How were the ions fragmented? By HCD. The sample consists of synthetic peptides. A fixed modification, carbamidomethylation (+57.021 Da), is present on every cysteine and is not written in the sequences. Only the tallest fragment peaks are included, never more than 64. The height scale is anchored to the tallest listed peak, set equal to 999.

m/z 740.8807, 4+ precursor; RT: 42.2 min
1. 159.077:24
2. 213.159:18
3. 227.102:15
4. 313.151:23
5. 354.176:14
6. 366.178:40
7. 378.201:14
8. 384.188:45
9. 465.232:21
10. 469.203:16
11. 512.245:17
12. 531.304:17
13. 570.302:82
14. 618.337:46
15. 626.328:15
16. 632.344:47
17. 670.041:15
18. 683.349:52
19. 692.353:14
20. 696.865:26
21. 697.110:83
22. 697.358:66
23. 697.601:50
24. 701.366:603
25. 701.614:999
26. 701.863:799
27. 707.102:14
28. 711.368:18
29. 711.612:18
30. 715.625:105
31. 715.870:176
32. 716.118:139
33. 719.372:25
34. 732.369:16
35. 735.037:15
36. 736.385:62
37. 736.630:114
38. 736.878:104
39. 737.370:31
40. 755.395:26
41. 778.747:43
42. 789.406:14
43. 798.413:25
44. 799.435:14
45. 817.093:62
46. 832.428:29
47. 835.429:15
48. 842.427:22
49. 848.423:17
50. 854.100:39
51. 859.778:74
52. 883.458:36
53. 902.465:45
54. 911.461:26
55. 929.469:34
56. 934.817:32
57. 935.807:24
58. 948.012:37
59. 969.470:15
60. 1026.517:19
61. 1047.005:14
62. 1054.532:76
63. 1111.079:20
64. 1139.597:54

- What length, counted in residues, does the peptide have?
  Length: 28 residues.

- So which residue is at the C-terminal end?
  R (arginine).

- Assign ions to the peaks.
  531.304 is y4, 618.337 is y5 +S, 755.395 is y6 +H, 378.201 is y6^2+, 842.427 is y7 +S, 465.232 is y8^2+ +S, 1139.597 is y10 +PL, 570.302 is y10^2+, 683.349 is y12^2+ +PE, 1054.532 is y19^2+, 1111.079 is y20^2+ +L, 778.747 is y21^3+ +L, 817.093 is y22^3+ +D, 859.778 is y23^3+ +Q, 883.458 is y24^3+ +A, 902.465 is y25^3+ +G, 934.817 is y26^3+ +P, 701.366 is y26^4+, 159.077 is b2 +TG, 313.151 is b4 +PG, 384.188 is b5 +A, 512.245 is b6 +Q, 798.413 is b16^2+, 911.461 is b18^2+ +PE, 366.178 is b5-18, 835.429 is b9-18, 789.406 is b16-18^2+, 736.385 is precursor-18^4+, 736.630 is precursor-17^4+, 354.176 is internal-PGAQ, 469.203 is internal-PGAQD, 701.614 is y26^4+ 13C, 701.863 is y26^4+ 13C2, 736.878 is precursor-17^4+ 13C

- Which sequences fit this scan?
  TGPGAQDLLGSINRSQPEPLSSHSGLWR
Estimated confidence: firm
Next best: none found